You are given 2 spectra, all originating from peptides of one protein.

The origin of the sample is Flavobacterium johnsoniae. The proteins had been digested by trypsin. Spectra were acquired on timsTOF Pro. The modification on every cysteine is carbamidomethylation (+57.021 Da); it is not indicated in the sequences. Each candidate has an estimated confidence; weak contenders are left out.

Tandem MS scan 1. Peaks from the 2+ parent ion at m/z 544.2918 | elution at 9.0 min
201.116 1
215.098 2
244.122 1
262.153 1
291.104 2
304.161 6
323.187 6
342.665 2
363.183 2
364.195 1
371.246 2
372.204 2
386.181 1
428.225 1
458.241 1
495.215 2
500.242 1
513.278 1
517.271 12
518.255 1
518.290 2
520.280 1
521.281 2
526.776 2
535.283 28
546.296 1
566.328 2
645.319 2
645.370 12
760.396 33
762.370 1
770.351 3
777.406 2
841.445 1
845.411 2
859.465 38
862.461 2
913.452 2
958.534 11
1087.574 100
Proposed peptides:
* EVVDKNVER: 0.99
What each peak is: 304.161 is y2 | 517.271 is y4 | 645.370 is y5 | 323.187 is y5^2 | 760.396 is y6 | 859.465 is y7 | 958.534 is y8 | 913.452 is b8 | 500.242 is y4-NH3 | 841.445 is y7-H2O | 535.283 is prec-H2O^2 | 1087.574 is prec

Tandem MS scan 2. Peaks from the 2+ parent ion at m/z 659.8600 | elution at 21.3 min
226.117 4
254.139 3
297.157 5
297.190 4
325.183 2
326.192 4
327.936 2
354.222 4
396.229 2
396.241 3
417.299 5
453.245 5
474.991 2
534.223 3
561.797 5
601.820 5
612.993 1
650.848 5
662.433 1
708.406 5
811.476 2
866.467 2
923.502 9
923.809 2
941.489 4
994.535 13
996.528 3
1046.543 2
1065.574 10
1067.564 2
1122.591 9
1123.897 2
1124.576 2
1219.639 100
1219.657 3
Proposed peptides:
* VPGAAGGTYEIKR: 0.99
What each peak is: 708.406 is y5 | 866.467 is y7 | 923.502 is y8 | 994.535 is y9 | 1065.574 is y10 | 1122.591 is y11 | 561.797 is y11^2 | 1219.639 is y12 | 325.183 is b4 | 396.229 is b5 | 453.245 is b6 | 601.820 is y12-NH3^2 | 297.190 is a4 | 650.848 is prec-H2O^2 | 226.117 is PGA internal | 297.157 is PGAA internal

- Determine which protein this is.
  Beta-glucosidase (SAMN05444388_104193, A0A1M5MJ24).

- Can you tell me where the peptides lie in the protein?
  VPGAAGGTYEIKR (105-117), EVVDKNVER (363-371).

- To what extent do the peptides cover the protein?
  Together they cover 22 out of 814 residues (3%).